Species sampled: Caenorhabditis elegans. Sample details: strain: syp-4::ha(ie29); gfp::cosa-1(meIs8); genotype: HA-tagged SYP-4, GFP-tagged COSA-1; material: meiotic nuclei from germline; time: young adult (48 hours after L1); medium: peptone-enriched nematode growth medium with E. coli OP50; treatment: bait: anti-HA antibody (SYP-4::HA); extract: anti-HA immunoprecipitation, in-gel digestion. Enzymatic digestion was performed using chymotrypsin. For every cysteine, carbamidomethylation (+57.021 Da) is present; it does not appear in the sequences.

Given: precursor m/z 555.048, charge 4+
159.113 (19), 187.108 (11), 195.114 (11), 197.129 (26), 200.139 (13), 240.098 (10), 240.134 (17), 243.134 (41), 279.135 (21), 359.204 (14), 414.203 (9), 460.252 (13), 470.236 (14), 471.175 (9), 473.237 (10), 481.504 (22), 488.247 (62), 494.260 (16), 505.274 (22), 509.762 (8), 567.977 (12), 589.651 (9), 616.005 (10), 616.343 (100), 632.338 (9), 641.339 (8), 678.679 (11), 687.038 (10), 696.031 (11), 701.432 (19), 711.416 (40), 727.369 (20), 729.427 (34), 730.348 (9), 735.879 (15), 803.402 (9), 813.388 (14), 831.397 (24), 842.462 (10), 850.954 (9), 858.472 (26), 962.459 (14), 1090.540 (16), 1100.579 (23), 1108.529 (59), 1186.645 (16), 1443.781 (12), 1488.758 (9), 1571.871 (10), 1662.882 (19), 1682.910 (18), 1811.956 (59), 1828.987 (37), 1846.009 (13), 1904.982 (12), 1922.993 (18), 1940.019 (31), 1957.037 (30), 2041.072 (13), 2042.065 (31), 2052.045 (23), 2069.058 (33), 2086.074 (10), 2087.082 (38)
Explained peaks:
mz,ion
1488.76,y12
359.20,b3
488.25,b4
616.34,b5
729.43,b6
858.47,b7
494.26,b8 2+
1186.65,b10
1443.78,b12
1571.87,b13
1828.99,b15
1957.04,b16
2086.07,b17
696.03,b17 3+
243.13,y2-H2O
735.88,y12-H2O 2+
470.24,b4-H2O
711.42,b6-H2O
1682.91,b14-H2O
1811.96,b15-NH3
1940.02,b16-NH3
2069.06,b17-NH3
460.25,a4
701.43,a6
200.14,internal AK
Interpretation: RTTEKLEEAKKEKEQQEI (prob. 99%)
Mods: none
Molecular formula: C93H161N27O35
Matched intensity: 52%
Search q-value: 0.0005
Neutral mass: 2216.163 Da
Order not shown by the fragments: R1-T3, A9-K10, K11-E12, E14-Q15